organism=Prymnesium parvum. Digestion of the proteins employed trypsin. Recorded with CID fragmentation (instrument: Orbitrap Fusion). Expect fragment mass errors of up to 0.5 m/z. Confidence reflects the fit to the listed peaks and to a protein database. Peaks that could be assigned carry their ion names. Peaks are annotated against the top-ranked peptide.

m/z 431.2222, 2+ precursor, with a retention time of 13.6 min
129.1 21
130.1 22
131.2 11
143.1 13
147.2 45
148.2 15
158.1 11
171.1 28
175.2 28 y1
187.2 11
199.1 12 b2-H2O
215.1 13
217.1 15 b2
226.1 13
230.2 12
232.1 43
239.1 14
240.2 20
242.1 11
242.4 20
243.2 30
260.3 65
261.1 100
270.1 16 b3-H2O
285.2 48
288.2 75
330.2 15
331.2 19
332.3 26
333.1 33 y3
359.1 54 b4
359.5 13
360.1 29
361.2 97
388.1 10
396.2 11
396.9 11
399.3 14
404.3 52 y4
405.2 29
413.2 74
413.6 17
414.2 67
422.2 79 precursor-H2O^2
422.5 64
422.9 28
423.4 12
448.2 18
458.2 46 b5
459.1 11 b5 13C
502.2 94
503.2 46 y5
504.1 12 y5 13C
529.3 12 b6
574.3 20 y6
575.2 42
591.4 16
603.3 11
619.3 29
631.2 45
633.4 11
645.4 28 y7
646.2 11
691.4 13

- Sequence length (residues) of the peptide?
  9 residues.

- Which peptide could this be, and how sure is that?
  DTAAVASAR
Estimated confidence: firm, 99%